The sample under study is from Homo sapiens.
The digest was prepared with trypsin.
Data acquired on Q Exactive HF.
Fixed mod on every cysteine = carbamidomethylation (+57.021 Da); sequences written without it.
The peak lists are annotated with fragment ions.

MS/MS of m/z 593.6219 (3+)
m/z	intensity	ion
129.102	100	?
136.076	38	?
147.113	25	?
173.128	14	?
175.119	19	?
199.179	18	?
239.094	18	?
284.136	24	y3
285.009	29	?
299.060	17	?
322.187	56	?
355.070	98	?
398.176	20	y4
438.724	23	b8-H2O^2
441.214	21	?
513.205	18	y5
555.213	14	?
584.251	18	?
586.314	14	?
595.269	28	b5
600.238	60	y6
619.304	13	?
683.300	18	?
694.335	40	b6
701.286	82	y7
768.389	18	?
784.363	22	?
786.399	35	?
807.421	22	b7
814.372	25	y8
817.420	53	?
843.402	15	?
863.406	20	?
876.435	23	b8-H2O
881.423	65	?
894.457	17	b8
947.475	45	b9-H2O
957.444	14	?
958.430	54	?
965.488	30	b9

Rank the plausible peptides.
CSPHLVLSALTSDNHGA (prob. 0.99)

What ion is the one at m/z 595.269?
That peak, m/z 595.269, is b5: the first 5 residues (CSPHL), charge 1+.

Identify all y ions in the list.
y3, y4, y5, y6, y7 and y8.

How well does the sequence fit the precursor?
That is an error of +1.2 ppm, since the calculated m/z is 593.6212.

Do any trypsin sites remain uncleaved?
It has none.